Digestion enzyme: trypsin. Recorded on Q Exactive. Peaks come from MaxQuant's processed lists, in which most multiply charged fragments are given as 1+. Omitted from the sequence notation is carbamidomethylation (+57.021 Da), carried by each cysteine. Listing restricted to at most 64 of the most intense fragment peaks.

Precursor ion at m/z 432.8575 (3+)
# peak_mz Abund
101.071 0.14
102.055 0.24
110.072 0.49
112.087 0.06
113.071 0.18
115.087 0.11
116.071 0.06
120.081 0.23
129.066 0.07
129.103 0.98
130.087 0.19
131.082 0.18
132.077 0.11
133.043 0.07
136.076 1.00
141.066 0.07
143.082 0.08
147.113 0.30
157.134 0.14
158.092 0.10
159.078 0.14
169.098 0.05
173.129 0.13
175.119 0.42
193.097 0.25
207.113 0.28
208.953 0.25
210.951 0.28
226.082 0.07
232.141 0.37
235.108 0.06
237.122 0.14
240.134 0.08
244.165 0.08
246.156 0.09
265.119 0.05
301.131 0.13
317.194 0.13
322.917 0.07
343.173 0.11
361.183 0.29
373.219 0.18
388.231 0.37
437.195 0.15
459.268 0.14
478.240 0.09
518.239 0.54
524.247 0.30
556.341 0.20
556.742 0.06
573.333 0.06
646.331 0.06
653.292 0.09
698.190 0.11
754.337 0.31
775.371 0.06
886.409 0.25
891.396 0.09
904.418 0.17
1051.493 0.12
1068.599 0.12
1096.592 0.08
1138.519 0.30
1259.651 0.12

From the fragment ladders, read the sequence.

Converting the precursor at m/z 432.8575 (3+) to neutral mass gives 1295.551 Da.

y series, C-terminal end first, starting from the mass of water plus a proton (19.018):
y1 175.119: +156.101 = R
y2 232.141: +57.022 = G
y3 361.183: +129.042 = E
y4 524.247: +163.064 = Y
y5 653.292: +129.045 = E
y6 754.337: +101.045 = T
y7 891.396: +137.059 = H
Mass difference, last y ion to MH+: 405.16 = residues not identified by this step

These singly charged ions give only part of the sequence: (405.16 Da)HTEYEGR.

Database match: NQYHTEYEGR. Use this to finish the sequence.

405.16: NQY, 405.165 by calculation
Its calculated mass is 1295.553 Da, and the precursor gives 1295.551.

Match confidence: near certain, 99%
Explained peaks: 101.071 [imm Q], 102.055 [imm E], 110.072 [imm H], 112.087 [imm R-NH3], 136.076 [imm Y], 158.092 [y1-NH3], 175.119 [y1], 226.082 [b2-NH3], 232.141 [y2], 343.173 [y3-H2O], 361.183 [y3], 437.195 [y7-H2O²⁺], 524.247 [y4], 653.292 [y5], 754.337 [y6], 891.396 [y7]